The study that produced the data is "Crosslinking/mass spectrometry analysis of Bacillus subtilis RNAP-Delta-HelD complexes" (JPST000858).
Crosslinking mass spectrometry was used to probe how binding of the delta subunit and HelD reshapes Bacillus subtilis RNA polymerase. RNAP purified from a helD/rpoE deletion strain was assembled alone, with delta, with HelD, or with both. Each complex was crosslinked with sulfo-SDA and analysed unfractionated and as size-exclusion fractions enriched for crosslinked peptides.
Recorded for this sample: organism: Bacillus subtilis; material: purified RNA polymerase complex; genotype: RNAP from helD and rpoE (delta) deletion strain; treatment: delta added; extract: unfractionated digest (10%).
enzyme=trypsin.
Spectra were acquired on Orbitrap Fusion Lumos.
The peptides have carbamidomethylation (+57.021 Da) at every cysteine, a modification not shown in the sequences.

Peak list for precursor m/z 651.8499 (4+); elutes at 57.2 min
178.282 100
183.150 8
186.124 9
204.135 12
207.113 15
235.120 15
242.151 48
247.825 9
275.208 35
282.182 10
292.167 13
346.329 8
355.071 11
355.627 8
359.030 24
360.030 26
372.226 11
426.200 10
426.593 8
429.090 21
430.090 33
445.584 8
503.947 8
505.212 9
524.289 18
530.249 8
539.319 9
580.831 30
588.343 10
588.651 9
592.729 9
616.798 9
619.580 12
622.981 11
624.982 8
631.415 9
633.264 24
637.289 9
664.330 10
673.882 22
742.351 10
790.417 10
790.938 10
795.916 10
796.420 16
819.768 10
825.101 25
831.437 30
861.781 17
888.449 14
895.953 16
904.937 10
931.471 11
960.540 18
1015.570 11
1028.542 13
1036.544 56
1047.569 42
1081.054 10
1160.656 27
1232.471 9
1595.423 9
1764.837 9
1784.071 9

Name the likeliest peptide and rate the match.
IQYKPLAEADESVLSAEELKDKK, 99%

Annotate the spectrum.
275.21 [y2]; 631.42 [y5]; 960.54 [y8]; 1047.57 [y9]; 524.29 [y9²⁺]; 1160.66 [y10]; 580.83 [y10²⁺]; 673.88 [y12²⁺]; 795.92 [y14²⁺]; 831.44 [y15²⁺]; 895.95 [y16²⁺]; 931.47 [y17²⁺]; 1036.54 [y19²⁺]; 242.15 [b2]; 372.23 [b6²⁺]; 664.33 [b12-H2O²⁺]; 282.18 [int(PLA)]; 796.42 [y14²⁺ 13C]

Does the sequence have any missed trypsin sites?
Missed cleavages: 2; C-terminal to K20 and K22.

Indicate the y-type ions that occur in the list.
y2, y5, y8, y9, y10, y12, y14, y15, y16, y17 and y19.

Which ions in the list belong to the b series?
b2 and b6.

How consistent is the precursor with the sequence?
theoretical_mz=651.8496; error=+0.4 ppm.